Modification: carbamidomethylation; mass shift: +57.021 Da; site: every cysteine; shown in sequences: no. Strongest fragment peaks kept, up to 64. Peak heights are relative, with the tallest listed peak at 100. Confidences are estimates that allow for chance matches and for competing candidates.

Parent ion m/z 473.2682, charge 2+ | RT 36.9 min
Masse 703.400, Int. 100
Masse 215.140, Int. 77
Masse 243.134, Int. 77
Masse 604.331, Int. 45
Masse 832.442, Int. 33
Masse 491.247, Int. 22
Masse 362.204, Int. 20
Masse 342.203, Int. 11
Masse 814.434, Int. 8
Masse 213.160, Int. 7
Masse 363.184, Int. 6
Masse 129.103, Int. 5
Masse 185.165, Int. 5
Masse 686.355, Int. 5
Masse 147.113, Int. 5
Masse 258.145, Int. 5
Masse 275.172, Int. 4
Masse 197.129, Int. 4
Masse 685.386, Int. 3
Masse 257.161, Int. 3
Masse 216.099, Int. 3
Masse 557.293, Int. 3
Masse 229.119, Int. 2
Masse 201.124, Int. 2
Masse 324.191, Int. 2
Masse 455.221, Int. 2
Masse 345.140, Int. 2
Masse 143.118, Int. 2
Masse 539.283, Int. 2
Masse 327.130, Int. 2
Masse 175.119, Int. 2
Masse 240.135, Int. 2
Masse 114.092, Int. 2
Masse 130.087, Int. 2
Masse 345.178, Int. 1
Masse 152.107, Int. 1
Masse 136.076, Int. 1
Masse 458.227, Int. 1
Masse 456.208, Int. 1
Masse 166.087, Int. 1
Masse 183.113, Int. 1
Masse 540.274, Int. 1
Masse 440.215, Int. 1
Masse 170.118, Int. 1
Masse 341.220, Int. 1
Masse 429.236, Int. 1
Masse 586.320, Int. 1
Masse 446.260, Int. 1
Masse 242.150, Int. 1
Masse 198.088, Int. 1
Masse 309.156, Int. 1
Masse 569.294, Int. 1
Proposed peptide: LEVLQ[Deamidated]SQK
Match probability: 0.99
Modifications: deamidation on Q5 | Formula: C41H72N10O15 | Precursor error: +4.2 ppm | Matched intensity: 91% | Source protein: Tyrosine-protein phosphatase non-receptor type 6 (PTPN6, P29350) | Protein positions: 523-530 | Species: Homo sapiens | Observed mass: 944.522 Da
Ion assignments:
Masse 703.400, Int. 100 = y6
Masse 215.140, Int. 77 = a2
Masse 243.134, Int. 77 = b2
Masse 604.331, Int. 45 = y5
Masse 832.442, Int. 33 = y7
Masse 491.247, Int. 22 = y4
Masse 362.204, Int. 20 = y3
Masse 342.203, Int. 11 = b3
Masse 814.434, Int. 8 = y7-H2O
Masse 213.160, Int. 7 = int(VL)
Masse 363.184, Int. 6 = n/a
Masse 129.103, Int. 5 = y1-H2O
Masse 185.165, Int. 5 = int(VL-CO)
Masse 686.355, Int. 5 = n/a
Masse 147.113, Int. 5 = y1
Masse 258.145, Int. 5 = y2-NH3
Masse 275.172, Int. 4 = y2
Masse 197.129, Int. 4 = n/a
Masse 685.386, Int. 3 = y6-H2O
Masse 257.161, Int. 3 = y2-H2O
Masse 216.099, Int. 3 = int(SQ)
Masse 557.293, Int. 3 = n/a
Masse 229.119, Int. 2 = int(EV)
Masse 201.124, Int. 2 = int(EV-CO)
Masse 324.191, Int. 2 = b3-H2O
Masse 455.221, Int. 2 = n/a
Masse 345.140, Int. 2 = int(Q[Deamidated]SQ)
Masse 143.118, Int. 2 = n/a
Masse 539.283, Int. 2 = n/a
Masse 327.130, Int. 2 = int(Q[Deamidated]SQ-H2O)
Masse 175.119, Int. 2 = n/a
Masse 240.135, Int. 2 = n/a
Masse 114.092, Int. 2 = n/a
Masse 130.087, Int. 2 = y1-NH3
Masse 345.178, Int. 1 = y3-NH3
Masse 152.107, Int. 1 = n/a
Masse 136.076, Int. 1 = n/a
Masse 458.227, Int. 1 = int(LQ[Deamidated]SQ)
Masse 456.208, Int. 1 = n/a
Masse 166.087, Int. 1 = n/a
Masse 183.113, Int. 1 = n/a
Masse 540.274, Int. 1 = n/a
Masse 440.215, Int. 1 = n/a
Masse 170.118, Int. 1 = n/a
Masse 341.220, Int. 1 = n/a
Masse 429.236, Int. 1 = int(VLQ[Deamidated]S)
Masse 586.320, Int. 1 = y5-H2O
Masse 446.260, Int. 1 = n/a
Masse 242.150, Int. 1 = n/a
Masse 198.088, Int. 1 = int(SQ-H2O)
Masse 309.156, Int. 1 = n/a
Masse 569.294, Int. 1 = n/a

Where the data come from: The sample derives from Homo sapiens. Peptides were produced with trypsin as the protease. Peptides were fragmented with HCD.